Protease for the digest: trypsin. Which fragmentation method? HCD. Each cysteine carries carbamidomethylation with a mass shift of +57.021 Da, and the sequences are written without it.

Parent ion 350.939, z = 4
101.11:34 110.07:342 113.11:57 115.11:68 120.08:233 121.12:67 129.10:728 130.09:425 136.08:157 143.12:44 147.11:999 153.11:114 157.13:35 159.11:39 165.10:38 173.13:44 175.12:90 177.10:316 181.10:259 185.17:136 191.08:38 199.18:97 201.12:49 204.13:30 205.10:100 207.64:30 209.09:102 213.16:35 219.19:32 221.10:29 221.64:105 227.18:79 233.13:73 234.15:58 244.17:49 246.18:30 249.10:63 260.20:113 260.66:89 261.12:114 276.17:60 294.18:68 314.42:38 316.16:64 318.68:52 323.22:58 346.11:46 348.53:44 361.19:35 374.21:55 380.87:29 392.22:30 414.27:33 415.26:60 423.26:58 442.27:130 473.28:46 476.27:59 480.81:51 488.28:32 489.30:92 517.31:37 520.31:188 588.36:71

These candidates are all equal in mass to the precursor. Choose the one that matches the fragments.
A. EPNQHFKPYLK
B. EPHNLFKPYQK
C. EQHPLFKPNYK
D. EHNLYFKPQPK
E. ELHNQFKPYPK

Choice A (EPNQHFKPYLK). Matches (b and y ions) = 6 for A, 2 for B, 1 for C, 3 for D and 2 for E.

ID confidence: almost certain
Explained peaks: {"y1": 147.11, "y1-H2O": 129.10, "y1-NH3": 130.09, "immonium H": 110.07, "immonium F": 120.08, "y4": 520.31, "immonium Y": 136.08, "y2": 260.20, "b2-H2O": 209.09, "y4++": 260.66, "y3": 423.26, "PYL internal": 374.21, "y10++++": 318.68, "immonium K": 101.11, "y9+++": 392.22}